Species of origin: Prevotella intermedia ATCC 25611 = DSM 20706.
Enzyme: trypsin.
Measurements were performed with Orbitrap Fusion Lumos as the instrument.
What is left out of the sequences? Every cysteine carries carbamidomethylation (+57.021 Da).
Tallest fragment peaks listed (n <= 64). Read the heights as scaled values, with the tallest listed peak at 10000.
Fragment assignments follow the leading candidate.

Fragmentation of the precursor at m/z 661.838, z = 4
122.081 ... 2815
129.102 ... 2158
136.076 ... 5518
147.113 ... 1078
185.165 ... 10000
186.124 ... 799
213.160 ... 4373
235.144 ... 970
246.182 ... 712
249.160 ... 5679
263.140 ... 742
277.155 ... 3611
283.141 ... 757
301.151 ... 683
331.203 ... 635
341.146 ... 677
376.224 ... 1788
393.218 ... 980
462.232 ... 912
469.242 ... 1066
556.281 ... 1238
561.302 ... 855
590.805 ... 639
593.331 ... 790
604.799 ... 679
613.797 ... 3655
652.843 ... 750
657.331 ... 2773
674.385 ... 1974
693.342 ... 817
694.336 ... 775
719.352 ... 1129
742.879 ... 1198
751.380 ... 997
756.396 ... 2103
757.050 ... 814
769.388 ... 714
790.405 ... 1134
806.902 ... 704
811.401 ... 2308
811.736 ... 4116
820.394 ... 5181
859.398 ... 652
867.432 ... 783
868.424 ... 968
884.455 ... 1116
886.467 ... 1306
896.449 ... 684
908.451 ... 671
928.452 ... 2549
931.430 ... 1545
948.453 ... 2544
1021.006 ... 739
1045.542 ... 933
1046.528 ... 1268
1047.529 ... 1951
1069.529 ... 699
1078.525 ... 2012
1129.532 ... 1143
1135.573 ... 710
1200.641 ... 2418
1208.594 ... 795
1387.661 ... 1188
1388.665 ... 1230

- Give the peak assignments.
  185.17: a2
249.16: YL-CO internal
136.08: immonium Y
820.39: y6
213.16: b2
811.74: y20+++ 13C
277.16: YL internal
657.33: y5
928.45: y15++
948.45: y7
811.40: y20+++
129.10: y1-H2O
756.40: y6-CH4SO
1078.53: y18++
1047.53: y8
376.22: b3
931.43: y7-NH3
1046.53: y18-CH4SO++
556.28: y4
1388.67: y11 13C
1387.66: y11
790.41: b14-H2O++
719.35: y18+++
884.46: y7-CH4SO
147.11: y1
469.24: PNKE internal
751.38: b19+++
393.22: y3
235.14: VY-CO internal
757.05: y19+++
186.12: GK internal
593.33: y5-CH4SO
694.34: y11++
263.14: VY internal
1021.01: y17++
246.18: y2
1069.53: y18-H2O++
896.45: y15-CH4SO++
301.15: DGK internal
341.15: PEN internal

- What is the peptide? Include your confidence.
  IVYLDGKPNKEPENVQYTYM[Oxidation]VK 0.99

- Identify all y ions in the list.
  y1, y2, y3, y4, y5, y6, y7, y8, y11, y15, y17, y18, y19 and y20.